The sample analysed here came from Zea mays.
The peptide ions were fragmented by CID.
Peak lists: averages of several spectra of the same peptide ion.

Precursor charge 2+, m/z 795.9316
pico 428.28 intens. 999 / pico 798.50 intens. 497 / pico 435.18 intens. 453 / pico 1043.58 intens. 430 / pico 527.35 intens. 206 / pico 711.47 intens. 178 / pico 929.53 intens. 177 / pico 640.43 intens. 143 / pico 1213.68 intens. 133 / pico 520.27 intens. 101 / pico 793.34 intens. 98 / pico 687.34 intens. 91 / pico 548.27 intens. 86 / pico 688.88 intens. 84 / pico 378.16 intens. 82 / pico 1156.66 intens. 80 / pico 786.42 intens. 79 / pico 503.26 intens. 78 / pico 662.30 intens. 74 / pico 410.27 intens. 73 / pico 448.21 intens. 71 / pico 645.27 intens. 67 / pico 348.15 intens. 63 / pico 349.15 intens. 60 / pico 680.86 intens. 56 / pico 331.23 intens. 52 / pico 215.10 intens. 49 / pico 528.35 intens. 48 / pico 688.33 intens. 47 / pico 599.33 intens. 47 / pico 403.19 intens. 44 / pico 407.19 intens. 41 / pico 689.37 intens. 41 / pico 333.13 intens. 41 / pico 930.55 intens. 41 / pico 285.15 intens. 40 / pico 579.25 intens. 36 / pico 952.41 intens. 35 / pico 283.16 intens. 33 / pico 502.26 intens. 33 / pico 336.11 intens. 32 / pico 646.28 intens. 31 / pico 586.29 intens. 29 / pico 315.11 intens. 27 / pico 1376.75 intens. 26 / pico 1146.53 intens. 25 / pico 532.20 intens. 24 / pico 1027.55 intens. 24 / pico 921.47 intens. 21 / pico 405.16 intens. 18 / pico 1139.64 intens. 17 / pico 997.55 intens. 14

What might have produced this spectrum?
* DVYGINMSALVPLAK (very strong)

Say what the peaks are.
y4 (428.28), y8 (798.50), b4 (435.18), y10 (1043.58), y5 (527.35), y7 (711.47), y9 (929.53), y6 (640.43), y12 (1213.68), a5 (520.27), b7 (793.34), b5 (548.27), y13^2 (688.88), b3 (378.16), y11 (1156.66), b6 (662.30), y4-18 (410.27), int YGIN (448.21), b6-17 (645.27), y3 (331.23), b2 (215.10), y5 isotope (528.35), a4 (407.19), y13^2 isotope (689.37), y9 isotope (930.55), int GIN (285.15), y13 (1376.75), b11-17 (1146.53), y11-17 (1139.64)